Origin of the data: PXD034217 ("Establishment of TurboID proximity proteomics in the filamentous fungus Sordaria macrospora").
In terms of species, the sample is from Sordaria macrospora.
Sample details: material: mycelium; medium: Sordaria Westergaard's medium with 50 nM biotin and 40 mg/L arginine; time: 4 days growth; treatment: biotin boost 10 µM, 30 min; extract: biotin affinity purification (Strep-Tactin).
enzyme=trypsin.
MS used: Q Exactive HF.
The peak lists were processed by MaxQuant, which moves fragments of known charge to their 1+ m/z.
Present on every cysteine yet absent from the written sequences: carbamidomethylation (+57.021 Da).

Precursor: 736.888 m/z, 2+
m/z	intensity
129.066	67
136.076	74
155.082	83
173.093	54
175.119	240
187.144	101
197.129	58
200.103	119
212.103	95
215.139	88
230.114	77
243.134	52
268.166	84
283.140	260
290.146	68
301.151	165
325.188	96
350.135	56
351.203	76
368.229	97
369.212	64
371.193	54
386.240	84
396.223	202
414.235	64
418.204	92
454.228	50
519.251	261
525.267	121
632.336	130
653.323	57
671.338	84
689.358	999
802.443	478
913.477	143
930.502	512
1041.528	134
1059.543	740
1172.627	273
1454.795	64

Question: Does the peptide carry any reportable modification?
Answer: No modification to report.

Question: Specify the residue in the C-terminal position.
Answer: Arginine, symbol R.

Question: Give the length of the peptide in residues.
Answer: The peptide has 14 residues.

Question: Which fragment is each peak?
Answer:
129.066,b2
155.082,internal AT-H2O
173.093,internal AT
175.119,y1
187.144,internal TL-CO
197.129,internal TL-H2O
200.103,b3
212.103,internal TQ-H2O
215.139,internal TL
230.114,internal TQ
243.134,internal LE
283.140,b4-H2O
290.146,y2
301.151,b4
371.193,internal LEQ
386.240,a5
396.223,b5-H2O
414.235,b5
418.204,y3
519.251,y4
525.267,b6-H2O
632.336,y5
653.323,b7-H2O
671.338,b7
689.358,y6
802.443,y7
913.477,y8-NH3
930.502,y8
1041.528,y9-H2O
1059.543,y9
1172.627,y10

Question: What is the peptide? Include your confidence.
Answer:
#1 AGATLEQLGLTQDR (confidence 0.99)

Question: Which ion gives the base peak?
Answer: The ion observed at m/z 689.358 is y6. It represents the last 6 residues (GLTQDR), charge 1+.